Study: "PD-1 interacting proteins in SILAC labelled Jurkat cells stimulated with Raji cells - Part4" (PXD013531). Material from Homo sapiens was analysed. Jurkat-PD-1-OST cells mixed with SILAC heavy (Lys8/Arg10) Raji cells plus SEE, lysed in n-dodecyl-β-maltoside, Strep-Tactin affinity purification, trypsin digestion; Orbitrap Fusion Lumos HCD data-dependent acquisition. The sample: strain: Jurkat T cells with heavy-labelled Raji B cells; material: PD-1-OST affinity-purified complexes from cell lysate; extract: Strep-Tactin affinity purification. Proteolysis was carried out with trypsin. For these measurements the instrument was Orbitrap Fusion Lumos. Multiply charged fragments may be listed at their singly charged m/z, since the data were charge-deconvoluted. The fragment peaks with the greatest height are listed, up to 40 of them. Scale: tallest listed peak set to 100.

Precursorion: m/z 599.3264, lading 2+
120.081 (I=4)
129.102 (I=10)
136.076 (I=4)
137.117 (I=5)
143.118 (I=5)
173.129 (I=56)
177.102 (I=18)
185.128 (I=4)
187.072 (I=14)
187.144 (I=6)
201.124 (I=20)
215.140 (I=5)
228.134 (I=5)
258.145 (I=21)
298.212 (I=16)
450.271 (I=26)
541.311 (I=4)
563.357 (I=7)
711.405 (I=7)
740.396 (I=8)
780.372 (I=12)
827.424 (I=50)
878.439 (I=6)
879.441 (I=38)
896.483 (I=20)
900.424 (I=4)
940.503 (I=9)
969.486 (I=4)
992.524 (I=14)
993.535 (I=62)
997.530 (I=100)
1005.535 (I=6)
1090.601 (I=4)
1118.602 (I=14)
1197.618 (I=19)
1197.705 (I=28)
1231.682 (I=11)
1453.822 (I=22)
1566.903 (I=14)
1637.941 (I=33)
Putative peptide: SLGLSDEEIVK[+8.0142], probability 0.80; alternatively something else, probability 0.20
Precursor neutral mass: 1196.638 Da
Fragment ions: y1-H2O at 137.117, a2 at 173.129, b2 at 201.124, b3 at 258.145, y6 at 740.396, y7 at 827.424, y8 at 940.503, y9 at 997.530